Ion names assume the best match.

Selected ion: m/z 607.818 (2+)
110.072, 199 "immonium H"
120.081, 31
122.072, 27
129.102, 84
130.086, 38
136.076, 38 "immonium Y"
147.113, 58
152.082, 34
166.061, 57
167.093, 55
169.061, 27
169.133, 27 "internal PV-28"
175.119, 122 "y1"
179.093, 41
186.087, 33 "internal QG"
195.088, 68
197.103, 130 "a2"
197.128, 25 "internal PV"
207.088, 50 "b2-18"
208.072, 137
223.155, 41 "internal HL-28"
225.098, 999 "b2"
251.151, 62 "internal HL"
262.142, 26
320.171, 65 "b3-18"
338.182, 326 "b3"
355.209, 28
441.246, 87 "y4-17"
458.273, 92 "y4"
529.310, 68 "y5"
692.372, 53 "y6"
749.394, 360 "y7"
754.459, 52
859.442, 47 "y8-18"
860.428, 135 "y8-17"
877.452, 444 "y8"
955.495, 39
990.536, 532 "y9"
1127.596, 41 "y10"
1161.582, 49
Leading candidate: SHLQGYAPVSR
How sure: 99%
Formula: C53H83N17O16
Calculated mass: 1213.6204 Da
Intensity explained: 82%
Bonds covered: 8 of 10
Residues whose order the peaks leave open: P8-S10

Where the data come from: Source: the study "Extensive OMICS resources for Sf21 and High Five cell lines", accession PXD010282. The study's record names Spodoptera frugiperda and Trichoplusia ni. Sample details: strain: Sf21; material: cells; extract: tryptic peptides, high pH reversed-phase prefractionated; method: MaxQuant Andromeda peak list, HCD FTMS. The digestion used trypsin. The peak lists were processed by MaxQuant, which moves fragments of known charge to their 1+ m/z.